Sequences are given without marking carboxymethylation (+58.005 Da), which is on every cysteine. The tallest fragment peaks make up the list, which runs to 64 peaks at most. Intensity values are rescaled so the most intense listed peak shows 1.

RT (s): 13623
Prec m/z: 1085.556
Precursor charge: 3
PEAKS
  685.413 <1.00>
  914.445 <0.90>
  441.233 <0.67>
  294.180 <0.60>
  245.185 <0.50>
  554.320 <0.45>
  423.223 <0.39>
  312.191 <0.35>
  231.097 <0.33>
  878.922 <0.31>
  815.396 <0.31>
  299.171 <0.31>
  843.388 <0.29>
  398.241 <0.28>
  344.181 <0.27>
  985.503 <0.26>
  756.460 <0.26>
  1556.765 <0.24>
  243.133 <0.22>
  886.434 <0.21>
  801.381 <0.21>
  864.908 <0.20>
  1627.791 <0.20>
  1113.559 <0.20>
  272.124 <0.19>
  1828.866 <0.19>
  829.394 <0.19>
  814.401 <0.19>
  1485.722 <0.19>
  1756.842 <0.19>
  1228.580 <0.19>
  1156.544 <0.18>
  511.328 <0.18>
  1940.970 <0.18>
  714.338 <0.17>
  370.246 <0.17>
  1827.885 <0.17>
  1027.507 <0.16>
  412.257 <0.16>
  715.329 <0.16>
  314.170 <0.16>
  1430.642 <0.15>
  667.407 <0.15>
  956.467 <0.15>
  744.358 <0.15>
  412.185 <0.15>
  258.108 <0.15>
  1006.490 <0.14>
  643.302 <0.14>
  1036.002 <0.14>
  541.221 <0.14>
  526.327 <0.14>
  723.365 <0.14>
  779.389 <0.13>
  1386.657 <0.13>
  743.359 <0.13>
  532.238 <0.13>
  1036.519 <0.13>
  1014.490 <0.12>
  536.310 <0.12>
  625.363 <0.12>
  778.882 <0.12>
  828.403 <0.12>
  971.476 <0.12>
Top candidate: VAAGVLCELAQDKEAAEAIEAEGATAPLTELL
Est. probability: 99%
Other candidates: none close
Modifications: only the fixed ones; Formula: C140H232N34O52S; Theoretical neutral mass: 3253.6276 Da; Explained intensity: 66%; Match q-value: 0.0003; Measured neutral mass: 3253.646 Da; Termini: one end was not made by the enzyme
Assigned peaks:
- internal-TE, 231.097
- internal-EL, 243.133
- y2, 245.185
- internal-AEG, 258.108
- internal-EAA, 272.124
- internal-PLT-H2O, 294.180
- b4, 299.171
- internal-PLT, 312.191
- internal-ELA, 314.170
- internal-LTE, 344.181
- a5, 370.246
- b5, 398.241
- internal-PLTE, 441.233
- b6, 511.328
- internal-PLTEL, 554.320
- y6-H2O, 667.407
- y6, 685.413
- b14²⁺, 743.359
- y7, 756.460
- b15²⁺, 778.882
- b15²⁺ 13C, 779.389
- b8, 801.381
- b16²⁺, 814.401
- b17²⁺, 878.922
- b18²⁺, 914.445
- b10, 985.503
- b11, 1113.559
- b12, 1228.580
- b14, 1485.722
- b15, 1556.765
- b16, 1627.791
- b17, 1756.842
- b18, 1827.885
- b19, 1940.970

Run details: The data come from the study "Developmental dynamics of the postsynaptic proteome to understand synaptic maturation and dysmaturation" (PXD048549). Species in the dataset: Callithrix jacchus and Mus musculus. Cleavage enzyme: trypsin. Acquired on Q Exactive HF-X with HCD.